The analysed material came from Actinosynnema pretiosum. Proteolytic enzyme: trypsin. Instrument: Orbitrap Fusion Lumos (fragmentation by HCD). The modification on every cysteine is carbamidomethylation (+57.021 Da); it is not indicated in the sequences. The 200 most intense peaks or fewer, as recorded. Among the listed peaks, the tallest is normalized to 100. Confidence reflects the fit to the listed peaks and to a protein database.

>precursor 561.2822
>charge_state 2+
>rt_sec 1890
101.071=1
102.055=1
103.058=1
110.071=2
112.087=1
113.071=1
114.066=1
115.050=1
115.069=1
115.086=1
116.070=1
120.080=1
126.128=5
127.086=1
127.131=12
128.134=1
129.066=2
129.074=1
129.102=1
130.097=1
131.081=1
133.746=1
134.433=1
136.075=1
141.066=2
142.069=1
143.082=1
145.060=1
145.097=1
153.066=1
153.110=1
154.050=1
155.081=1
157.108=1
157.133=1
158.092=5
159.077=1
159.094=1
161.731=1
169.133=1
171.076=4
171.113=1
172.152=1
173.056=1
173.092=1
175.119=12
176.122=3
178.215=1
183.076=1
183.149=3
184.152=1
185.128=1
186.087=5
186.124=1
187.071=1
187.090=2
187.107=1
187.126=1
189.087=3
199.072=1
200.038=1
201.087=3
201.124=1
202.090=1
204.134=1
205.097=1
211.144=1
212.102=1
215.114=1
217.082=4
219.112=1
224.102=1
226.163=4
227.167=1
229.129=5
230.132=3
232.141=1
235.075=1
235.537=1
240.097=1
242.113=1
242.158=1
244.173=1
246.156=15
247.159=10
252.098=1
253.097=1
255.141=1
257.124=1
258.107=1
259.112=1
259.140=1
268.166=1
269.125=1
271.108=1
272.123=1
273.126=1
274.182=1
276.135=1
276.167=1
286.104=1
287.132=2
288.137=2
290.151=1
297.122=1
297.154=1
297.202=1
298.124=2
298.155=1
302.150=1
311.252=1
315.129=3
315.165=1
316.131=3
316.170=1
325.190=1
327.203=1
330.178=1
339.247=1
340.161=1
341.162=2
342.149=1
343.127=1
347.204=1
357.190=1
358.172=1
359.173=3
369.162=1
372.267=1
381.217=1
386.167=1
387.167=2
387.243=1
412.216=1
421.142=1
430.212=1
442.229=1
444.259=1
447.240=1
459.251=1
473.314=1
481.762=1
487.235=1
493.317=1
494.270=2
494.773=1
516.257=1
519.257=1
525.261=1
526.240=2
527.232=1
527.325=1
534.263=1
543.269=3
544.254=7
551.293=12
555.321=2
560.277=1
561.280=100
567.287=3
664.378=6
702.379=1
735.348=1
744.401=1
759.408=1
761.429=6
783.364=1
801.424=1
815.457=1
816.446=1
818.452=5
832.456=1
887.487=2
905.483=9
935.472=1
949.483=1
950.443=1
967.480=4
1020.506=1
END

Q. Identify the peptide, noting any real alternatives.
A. TDSGPLGFATR
ID confidence: secure

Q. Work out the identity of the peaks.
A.
175.119	y1
276.167	y2
347.204	y3
494.270	y4
551.293	y5
664.378	y6
761.429	y7
381.217	y7++
818.452	y8
905.483	y9
1020.506	y10
217.082	b2
157.108	y1-H2O
158.092	y1-NH3
259.140	y2-NH3
330.178	y3-NH3
534.263	y5-NH3
744.401	y7-NH3
801.424	y8-NH3
199.072	b2-H2O
286.104	b3-H2O
343.127	b4-H2O
189.087	a2
561.280	precursor++
224.102	internal SGP-H2O
242.113	internal SGP
268.166	internal GPL
276.135	internal GFA
112.087	R-NH3 immonium
120.080	F immonium
159.094	y1-NH3 isotope
176.122	y1 isotope